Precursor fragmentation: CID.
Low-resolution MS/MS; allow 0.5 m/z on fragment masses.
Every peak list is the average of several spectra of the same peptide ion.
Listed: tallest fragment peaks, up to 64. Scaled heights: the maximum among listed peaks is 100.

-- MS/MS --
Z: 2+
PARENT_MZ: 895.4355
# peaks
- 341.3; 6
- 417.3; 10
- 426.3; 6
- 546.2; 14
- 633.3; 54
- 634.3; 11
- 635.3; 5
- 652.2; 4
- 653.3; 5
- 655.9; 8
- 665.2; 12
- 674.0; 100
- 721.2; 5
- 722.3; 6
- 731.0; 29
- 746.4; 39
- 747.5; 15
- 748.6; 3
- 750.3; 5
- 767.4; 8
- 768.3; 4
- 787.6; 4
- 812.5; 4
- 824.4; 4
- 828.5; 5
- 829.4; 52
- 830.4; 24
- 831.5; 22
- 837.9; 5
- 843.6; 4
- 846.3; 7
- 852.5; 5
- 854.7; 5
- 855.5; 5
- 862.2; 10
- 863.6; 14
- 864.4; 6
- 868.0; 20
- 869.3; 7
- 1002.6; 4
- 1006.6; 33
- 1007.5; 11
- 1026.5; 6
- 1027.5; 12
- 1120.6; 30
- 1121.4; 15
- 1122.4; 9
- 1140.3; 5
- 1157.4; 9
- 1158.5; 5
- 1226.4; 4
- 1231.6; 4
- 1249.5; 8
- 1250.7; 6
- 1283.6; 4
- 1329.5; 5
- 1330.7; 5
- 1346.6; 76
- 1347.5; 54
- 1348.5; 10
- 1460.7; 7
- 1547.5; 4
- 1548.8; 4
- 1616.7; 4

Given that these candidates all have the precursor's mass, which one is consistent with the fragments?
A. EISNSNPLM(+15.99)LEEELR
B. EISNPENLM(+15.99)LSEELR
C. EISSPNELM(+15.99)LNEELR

Candidate B: EISNPENLM(+15.99)LSEELR. Ion matches (b and y): 9 for A, 13 for B and 5 for C.

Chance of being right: 99%
Interpreted peaks: 417.3 -> y3, 426.3 -> b4-H2O, 546.2 -> y4, 633.3 -> y5, 634.3 -> y5 13C, 652.2 -> b6-H2O, 653.3 -> b6-NH3, 674.0 -> y11(2+), 731.0 -> y12(2+), 746.4 -> y6, 747.5 -> y6 13C, 767.4 -> b7-NH3, 768.3 -> b7-NH3 13C, 1006.6 -> y8, 1007.5 -> y8 13C, 1026.5 -> b9-H2O, 1027.5 -> b9-NH3, 1120.6 -> y9, 1121.4 -> y9 13C, 1157.4 -> b10, 1158.5 -> b10 13C, 1231.6 -> y10-H2O, 1249.5 -> y10, 1250.7 -> y10 13C, 1329.5 -> y11-NH3, 1330.7 -> y11-NH3 13C, 1346.6 -> y11, 1347.5 -> y11 13C, 1460.7 -> y12